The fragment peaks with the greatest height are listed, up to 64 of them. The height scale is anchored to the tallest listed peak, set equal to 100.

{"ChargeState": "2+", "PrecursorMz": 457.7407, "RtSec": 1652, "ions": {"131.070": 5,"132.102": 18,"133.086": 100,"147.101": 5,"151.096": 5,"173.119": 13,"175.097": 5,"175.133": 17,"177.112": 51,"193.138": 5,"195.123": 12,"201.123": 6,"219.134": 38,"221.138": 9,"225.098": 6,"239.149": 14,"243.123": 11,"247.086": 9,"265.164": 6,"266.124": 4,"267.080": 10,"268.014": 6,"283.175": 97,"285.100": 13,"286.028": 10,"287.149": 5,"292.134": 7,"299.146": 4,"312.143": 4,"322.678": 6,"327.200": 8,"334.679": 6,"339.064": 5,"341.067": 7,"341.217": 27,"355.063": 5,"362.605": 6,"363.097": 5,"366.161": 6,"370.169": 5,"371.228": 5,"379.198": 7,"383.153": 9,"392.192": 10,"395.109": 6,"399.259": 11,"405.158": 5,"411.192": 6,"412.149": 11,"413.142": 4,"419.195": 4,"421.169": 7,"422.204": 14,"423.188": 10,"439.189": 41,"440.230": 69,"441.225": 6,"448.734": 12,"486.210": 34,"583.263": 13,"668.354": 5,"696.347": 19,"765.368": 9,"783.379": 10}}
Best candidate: SHFNPLSL (98%)
Formula: C42H63N11O12
Calculated mass: 913.4658 Da
Matched intensity: 21%
Bond coverage: 5 of 7
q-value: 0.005
Source protein: Glia-derived nexin (SERPINE2, P07093)
Protein positions: 20-27
Protein's organism: Homo sapiens
Stretches of unproven order: S1-H2, F3-N4
Peak annotations: 132.102 y1+, 219.134 y2+, 225.098 b2+, 486.210 b4+, 583.263 b5+, 292.134 b5++, 696.347 b6+, 783.379 b7+, 392.192 b7++, 201.123 y2-H2O+, 765.368 b7-H2O+, 668.354 a6+, 448.734 parent-H2O++

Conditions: The sample derives from Homo sapiens. Conditions of this sample: strain: A375; material: melanoma cells; genotype: wild type; extract: MHC class I immunopeptides (mild acid elution); method: Orbitrap Astral, data dependent acquisition. Was there a digestion step? No, the peptides were measured without protease treatment. MS2 fragmentation method: HCD.